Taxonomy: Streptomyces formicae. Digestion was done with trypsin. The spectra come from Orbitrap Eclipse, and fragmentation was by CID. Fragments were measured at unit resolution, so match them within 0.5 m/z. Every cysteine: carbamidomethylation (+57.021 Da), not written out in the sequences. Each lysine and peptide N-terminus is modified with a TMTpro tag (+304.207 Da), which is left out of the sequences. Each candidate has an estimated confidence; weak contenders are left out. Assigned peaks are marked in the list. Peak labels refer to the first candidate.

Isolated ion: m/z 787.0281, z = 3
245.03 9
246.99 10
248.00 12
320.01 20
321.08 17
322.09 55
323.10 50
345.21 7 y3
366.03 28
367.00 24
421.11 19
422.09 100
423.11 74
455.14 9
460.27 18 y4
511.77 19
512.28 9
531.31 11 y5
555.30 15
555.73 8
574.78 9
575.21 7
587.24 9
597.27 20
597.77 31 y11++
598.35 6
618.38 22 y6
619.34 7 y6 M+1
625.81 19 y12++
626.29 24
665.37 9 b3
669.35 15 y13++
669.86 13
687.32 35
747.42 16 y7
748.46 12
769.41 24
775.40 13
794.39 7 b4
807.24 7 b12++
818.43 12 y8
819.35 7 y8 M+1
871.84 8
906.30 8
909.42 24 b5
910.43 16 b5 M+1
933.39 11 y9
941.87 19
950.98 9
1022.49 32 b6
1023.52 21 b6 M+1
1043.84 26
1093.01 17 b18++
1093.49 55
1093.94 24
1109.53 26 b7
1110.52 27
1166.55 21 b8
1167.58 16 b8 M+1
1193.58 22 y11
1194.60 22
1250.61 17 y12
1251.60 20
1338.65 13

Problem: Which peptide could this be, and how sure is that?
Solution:
#1 ECAEDLSGPYDAESADAVR: 0.99

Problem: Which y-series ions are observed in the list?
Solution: y3, y4, y5, y6, y7, y8, y9, y11, y12 and y13.

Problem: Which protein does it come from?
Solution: AAA+ ATPase domain-containing protein (KY5_5107c, A0A291QFB1), residues 429 to 447.

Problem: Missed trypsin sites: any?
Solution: Zero.

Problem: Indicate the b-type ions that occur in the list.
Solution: b3, b4, b5, b6, b7, b8, b12 and b18.